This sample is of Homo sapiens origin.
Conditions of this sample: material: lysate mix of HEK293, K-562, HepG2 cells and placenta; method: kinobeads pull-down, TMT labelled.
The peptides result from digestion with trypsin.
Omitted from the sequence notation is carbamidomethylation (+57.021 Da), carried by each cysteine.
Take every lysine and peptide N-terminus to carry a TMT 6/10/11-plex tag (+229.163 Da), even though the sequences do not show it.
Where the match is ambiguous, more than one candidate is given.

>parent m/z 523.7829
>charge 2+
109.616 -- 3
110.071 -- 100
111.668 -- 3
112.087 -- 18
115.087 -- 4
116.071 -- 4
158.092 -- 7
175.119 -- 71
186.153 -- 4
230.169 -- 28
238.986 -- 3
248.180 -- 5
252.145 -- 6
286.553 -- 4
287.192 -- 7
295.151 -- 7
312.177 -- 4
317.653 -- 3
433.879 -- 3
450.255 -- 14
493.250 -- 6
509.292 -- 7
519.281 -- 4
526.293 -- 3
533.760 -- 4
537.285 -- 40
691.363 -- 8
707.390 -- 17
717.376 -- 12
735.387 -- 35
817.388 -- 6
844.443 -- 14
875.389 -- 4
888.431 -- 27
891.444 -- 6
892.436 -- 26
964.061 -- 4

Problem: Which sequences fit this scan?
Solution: GYSPTHR
Confidence in the match: highly likely, 95%

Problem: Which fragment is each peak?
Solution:
y1: 175.119
y2: 312.177
b1: 287.192
b2: 450.255
b3: 537.285
b5: 735.387
y1-NH3: 158.092
y2-NH3: 295.151
y4-NH3: 493.250
b3-H2O: 519.281
b5-H2O: 717.376
a3: 509.292
a5: 707.390
imm(H): 110.071
imm(R-NH3): 112.087
cleaved tag: 230.169

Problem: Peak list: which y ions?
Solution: y1 and y2.

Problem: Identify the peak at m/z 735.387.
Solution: The ion observed at m/z 735.387 is b5. It represents the first 5 residues (GYSPT), charge 1+.

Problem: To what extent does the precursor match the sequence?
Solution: The error is +0.4 ppm relative to the theoretical m/z of 523.7827.

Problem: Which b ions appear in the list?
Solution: b1, b2, b3 and b5.